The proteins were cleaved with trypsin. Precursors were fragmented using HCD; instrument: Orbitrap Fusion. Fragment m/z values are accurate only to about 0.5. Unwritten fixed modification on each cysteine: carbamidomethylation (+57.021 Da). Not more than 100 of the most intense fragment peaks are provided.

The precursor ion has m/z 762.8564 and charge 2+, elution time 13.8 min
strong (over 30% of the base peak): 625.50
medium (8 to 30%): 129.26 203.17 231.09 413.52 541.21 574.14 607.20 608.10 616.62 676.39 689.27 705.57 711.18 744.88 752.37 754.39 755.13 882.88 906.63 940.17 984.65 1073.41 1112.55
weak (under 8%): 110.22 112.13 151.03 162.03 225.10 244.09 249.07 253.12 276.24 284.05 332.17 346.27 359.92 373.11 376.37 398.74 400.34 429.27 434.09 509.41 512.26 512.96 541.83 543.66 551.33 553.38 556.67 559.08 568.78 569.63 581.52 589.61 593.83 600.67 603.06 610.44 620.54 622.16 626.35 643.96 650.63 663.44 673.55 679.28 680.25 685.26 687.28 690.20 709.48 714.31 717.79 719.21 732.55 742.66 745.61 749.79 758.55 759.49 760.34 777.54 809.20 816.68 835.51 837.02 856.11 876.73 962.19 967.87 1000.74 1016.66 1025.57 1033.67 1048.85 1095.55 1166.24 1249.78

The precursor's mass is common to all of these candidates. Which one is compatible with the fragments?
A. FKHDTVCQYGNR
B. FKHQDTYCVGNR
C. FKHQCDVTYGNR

The answer is C, FKHQCDVTYGNR. Matches among the b and y ions: 11 for A, 10 for B and 15 for C.

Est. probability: 0.99
Peak labels: 625.50 = y10²⁺ | 984.65 = y8 | 616.62 = y10-H2O²⁺ | 1112.55 = y9 | 413.52 = b3 | 541.21 = b4 | 1016.66 = b8 | 709.48 = y6 | 610.44 = y5 | 1249.78 = y10 | 276.24 = b2 | 110.22 = imm H | 346.27 = y3 | 509.41 = y4 | 1095.55 = y9-NH3